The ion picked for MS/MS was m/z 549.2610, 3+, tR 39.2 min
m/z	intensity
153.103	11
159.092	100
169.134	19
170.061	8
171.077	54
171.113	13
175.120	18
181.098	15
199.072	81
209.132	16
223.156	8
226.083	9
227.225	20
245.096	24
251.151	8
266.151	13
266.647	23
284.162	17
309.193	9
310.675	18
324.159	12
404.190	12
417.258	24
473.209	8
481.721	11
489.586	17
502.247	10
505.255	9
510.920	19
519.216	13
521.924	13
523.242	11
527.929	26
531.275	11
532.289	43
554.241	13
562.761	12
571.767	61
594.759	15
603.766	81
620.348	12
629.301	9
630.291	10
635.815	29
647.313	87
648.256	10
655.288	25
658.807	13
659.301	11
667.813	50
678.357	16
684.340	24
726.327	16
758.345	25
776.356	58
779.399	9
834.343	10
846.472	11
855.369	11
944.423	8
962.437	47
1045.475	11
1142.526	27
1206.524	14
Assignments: imm. W = 159.092, a2 = 171.077, internal GI = 171.113, b2 = 199.072, y3^2 = 209.132, internal PM[Oxidation] = 245.096, y4^2 = 266.647, a3 = 284.162, y5^2 = 324.159, y3 = 417.258, y7-17^2 = 473.209, y7^2 = 481.721, y12^3 = 502.247, parent-64^3 = 527.929, y4 = 532.289, y9-64^2 = 571.767, y9-18^2 = 594.759, y9^2 = 603.766, y5-18 = 629.301, y5-17 = 630.291, y10-64^2 = 635.815, y5 = 647.313, y10-18^2 = 658.807, y10-17^2 = 659.301, y10^2 = 667.813, b6 = 684.340, y6-18 = 758.345, y6 = 776.356, y7-18 = 944.423, y7 = 962.437, y8-64 = 1045.475, y9-64 = 1142.526, y9 = 1206.524
Top hit: [Delta:H(2)C(2)]-DGIKPM[Oxidation]WEDDRNK, 80%; else [Delta:H(2)C(2)]-DGIKP[Oxidation]MWEDDRNK, 5%
The site of the modification is ambiguous.
Observed mass: 1644.761 Da

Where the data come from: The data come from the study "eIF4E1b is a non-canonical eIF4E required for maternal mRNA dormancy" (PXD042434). Taxonomy: Danio rerio. Digested with trypsin. For these spectra the fragmentation method was HCD.